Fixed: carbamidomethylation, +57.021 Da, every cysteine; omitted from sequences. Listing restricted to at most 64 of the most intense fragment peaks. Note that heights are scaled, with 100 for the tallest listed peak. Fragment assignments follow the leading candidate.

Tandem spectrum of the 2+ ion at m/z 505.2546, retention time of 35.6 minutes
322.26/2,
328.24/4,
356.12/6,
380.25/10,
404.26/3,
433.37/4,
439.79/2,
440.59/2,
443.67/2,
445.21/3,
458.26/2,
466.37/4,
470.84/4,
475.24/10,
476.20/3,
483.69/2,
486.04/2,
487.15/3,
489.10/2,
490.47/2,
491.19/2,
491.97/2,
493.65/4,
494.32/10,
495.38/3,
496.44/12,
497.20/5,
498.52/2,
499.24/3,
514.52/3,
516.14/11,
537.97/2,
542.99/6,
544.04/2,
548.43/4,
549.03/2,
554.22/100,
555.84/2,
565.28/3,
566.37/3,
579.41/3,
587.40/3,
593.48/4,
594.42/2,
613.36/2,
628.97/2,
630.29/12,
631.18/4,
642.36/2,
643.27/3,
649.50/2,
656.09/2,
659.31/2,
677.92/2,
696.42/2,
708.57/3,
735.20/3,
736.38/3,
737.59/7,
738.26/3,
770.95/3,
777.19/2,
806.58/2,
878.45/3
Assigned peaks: 380.25 is y3 | 445.21 is b4 | 494.32 is y4 | 495.38 is y4 M+1 | 496.44 is precursor-H2O++ | 516.14 is b5 | 565.28 is y5 | 630.29 is b6 | 631.18 is b6 M+1 | 878.45 is b8
Proposed sequence: AEIMANFTI (99%)
Precursor error: -0.4 ppm
Matched intensity: 22%
Precursor neutral mass: 1008.495 Da
Order not shown by the fragments: A1-M4, F7-T8

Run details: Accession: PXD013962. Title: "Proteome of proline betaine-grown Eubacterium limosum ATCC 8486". Species of origin: Eubacterium limosum. Sample conditions: strain: ATCC 8486; material: cells; medium: defined medium with 50 mM proline betaine; treatment: growth substrate proline betaine. enzyme=trypsin. The measurements were made on Orbitrap Fusion. Expect fragment mass errors of up to 0.5 m/z.